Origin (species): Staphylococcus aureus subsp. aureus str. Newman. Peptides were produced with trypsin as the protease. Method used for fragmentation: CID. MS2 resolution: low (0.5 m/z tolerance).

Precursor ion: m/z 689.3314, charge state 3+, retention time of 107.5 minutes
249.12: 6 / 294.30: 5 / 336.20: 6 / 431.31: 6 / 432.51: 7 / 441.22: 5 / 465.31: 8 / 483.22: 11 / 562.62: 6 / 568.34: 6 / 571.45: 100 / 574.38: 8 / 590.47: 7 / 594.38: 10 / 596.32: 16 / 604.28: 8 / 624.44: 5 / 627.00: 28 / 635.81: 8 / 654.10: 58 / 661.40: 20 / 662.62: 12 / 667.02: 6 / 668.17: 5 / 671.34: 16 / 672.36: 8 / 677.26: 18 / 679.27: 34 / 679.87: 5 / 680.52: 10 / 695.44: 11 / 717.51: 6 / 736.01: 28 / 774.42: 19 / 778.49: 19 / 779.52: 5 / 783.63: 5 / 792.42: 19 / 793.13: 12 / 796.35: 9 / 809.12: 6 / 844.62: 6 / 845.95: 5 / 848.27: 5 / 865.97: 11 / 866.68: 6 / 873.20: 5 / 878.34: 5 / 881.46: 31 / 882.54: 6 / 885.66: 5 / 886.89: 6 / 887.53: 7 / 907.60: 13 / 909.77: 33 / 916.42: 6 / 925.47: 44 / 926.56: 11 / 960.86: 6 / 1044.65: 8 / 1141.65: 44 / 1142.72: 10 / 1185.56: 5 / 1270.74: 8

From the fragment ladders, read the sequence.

With m/z 689.3314 and charge 3+, the precursor has a neutral mass of 2064.972 Da.

y ions in order from the C-terminus, measured from water plus a proton (19.018):
y2 294.30: +275.28 = a mass that would fit C(+57.02) + D, or F + K/Q, or K/Q + M(+15.99)
y3 431.31: +137.01 = H
y4 594.38: +163.07 = Y
y5 695.44: +101.06 = T
y6 881.46: +186.02 = W
y7 1044.65: +163.19 = Y
y8 1141.65: +97.00 = P
y9 1270.74: +129.09 = E
The gap from the last y ion to the whole peptide (MH+) is 795.24, which corresponds to a gap, left open

The b series is read from the N-terminus and starts from a proton (1.007):
b2 249.12: +248.11 = a mass that would fit F + T, or M(+15.99) + T
b3 336.20: +87.08 = S
b4 483.22: +147.02 = F
b5 596.32: +113.10 = L/I
b7 796.35: +200.03 = a mass that would fit A + E, or L/I + S, or T + V
b8 925.47: +129.12 = E
b10 1185.56: +260.09 = a mass that would fit E + M, or F + L/I, or L/I + M(+15.99), or P + Y

These singly charged ions give only part of the sequence: (248.11 Da)SFL(200.03 Da)EPYWTYH(275.28 Da). I and L are not distinguished.

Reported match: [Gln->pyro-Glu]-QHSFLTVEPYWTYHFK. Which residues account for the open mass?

Gap 248.11 -> [Gln->pyro-Glu]-QH (248.091)
Gap 200.03 -> TV (200.116)
Gap 275.28 -> FK (275.163)
Total: 2064.973 Da calculated, 2064.972 Da from the precursor.

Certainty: 0.99
Assignments: b2 at 249.12; y2 at 294.30; b3 at 336.20; y3 at 431.31; y6++ at 441.22; b4-H2O at 465.31; b4 at 483.22; a5 at 568.34; y8++ at 571.45; y4 at 594.38; b5 at 596.32; y9-H2O++ at 627.00; y9++ at 635.81; b6-H2O at 679.27; y5 at 695.44; y11++ at 736.01; b7-H2O at 778.49; b7-H2O 13C at 779.52; y12++ at 792.42; b7 at 796.35; y13++ at 865.97; y6 at 881.46; y6 13C at 882.54; b14++ at 886.89; y14++ at 909.77; b8 at 925.47; b8 13C at 926.56; y7 at 1044.65; y8 at 1141.65; y8 13C at 1142.72; b10 at 1185.56; y9 at 1270.74